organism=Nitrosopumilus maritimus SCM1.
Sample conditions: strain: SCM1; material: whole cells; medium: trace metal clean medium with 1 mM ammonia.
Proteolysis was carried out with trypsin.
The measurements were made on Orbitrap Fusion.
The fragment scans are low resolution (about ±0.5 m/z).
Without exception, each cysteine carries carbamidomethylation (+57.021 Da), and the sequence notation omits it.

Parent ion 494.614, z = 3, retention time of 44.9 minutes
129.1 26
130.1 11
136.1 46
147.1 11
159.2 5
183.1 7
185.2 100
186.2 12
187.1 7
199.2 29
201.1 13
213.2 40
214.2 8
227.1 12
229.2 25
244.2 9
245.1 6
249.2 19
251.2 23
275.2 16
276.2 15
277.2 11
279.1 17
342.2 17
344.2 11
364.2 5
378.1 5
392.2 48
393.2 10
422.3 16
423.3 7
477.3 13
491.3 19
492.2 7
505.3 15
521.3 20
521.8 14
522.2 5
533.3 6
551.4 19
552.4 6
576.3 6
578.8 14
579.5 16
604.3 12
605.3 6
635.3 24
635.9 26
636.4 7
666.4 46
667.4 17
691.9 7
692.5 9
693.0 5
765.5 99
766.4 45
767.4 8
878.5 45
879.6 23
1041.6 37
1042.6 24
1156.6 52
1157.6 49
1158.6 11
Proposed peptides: {"VLIDYIVDEFKK": "99%"}
Mods: none
Elemental formula: C71H112N14O20
Calculated monoisotopic mass: 1480.8177 Da
Intensity explained: 57%
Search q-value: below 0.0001
Protein match: Chaperone protein DnaK (dnaK, A9A135)
Protein positions: 211-222
Measured neutral mass: 1480.820 Da
Order taken from the database: none
Fragment assignments:
129.1 26 n/a
130.1 11 n/a
136.1 46 immonium Y
147.1 11 y(1)
159.2 5 n/a
183.1 7 n/a
185.2 100 a(2)
186.2 12 n/a
187.1 7 n/a
199.2 29 n/a
201.1 13 n/a
213.2 40 b(2)
214.2 8 n/a
227.1 12 n/a
229.2 25 n/a
244.2 9 n/a
245.1 6 n/a
249.2 19 n/a
251.2 23 n/a
275.2 16 y(2)
276.2 15 n/a
277.2 11 n/a
279.1 17 n/a
342.2 17 n/a
344.2 11 n/a
364.2 5 n/a
378.1 5 n/a
392.2 48 n/a
393.2 10 n/a
422.3 16 y(3)
423.3 7 n/a
477.3 13 n/a
491.3 19 n/a
492.2 7 n/a
505.3 15 n/a
521.3 20 y(8)++
521.8 14 n/a
522.2 5 n/a
533.3 6 y(4)-H2O
551.4 19 y(4)
552.4 6 y(4) iso1
576.3 6 a(5)
578.8 14 y(9)++
579.5 16 n/a
604.3 12 b(5)
605.3 6 b(5) iso1
635.3 24 y(10)++
635.9 26 n/a
636.4 7 n/a
666.4 46 y(5)
667.4 17 y(5) iso1
691.9 7 y(11)++
692.5 9 n/a
693.0 5 n/a
765.5 99 y(6)
766.4 45 y(6) iso1
767.4 8 n/a
878.5 45 y(7)
879.6 23 y(7) iso1
1041.6 37 y(8)
1042.6 24 y(8) iso1
1156.6 52 y(9)
1157.6 49 n/a
1158.6 11 n/a